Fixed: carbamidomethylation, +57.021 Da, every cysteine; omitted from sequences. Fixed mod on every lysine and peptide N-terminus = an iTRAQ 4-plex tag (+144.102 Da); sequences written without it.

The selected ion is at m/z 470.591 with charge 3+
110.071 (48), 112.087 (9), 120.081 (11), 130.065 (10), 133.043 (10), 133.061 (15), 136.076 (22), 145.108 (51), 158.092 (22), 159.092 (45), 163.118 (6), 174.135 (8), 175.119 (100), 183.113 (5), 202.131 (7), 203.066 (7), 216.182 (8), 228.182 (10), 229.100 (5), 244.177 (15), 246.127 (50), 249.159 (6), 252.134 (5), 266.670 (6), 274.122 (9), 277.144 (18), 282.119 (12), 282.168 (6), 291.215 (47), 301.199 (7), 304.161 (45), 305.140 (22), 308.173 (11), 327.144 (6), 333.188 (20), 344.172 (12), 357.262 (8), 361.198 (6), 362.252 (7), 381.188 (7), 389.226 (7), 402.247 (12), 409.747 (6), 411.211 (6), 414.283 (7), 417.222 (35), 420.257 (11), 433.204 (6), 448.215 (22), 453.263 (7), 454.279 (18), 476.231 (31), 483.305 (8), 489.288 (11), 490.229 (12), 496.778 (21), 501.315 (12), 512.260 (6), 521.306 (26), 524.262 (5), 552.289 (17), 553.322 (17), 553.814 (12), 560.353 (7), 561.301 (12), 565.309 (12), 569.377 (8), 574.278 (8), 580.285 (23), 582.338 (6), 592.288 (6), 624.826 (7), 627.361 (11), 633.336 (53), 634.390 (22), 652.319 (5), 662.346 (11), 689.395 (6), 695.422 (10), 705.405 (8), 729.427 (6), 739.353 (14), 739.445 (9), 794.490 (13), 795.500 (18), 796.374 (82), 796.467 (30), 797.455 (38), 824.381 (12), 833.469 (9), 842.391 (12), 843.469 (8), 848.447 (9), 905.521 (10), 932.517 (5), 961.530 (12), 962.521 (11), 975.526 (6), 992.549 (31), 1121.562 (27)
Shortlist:
- CLSSLKEER (confidence 99%)
Mods: only the fixed ones; Elemental formula: C53[13C]6H104N16[15N]2O19S; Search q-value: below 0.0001; Species: Mus musculus; Measured neutral mass: 1408.751 Da; Residues the ladder does not order: none
Fragment matches: 175.119 (y1) | 304.161 (y2) | 433.204 (y3) | 705.405 (y4) | 409.747 (y5++) | 905.521 (y6) | 453.263 (y6++) | 992.549 (y7) | 496.778 (y7++) | 553.322 (y8++) | 305.140 (b1) | 592.288 (b4) | 489.288 (b6++) | 553.814 (b7++) | 158.092 (y1-NH3) | 975.526 (y7-NH3) | 574.278 (b4-H2O) | 277.144 (a1) | 560.353 (int SSLK) | 112.087 (imm(R-NH3)) | 133.043 (imm(C(cam))) | 145.108 (whole tag)

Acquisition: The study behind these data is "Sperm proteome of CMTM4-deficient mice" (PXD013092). Sample source (organism): Mus musculus. Sample conditions: material: sperm; itraq mix: Cmtm4 knockout and wild type. Proteins were cut into peptides with trypsin. Measurements were performed with Q Exactive as the instrument.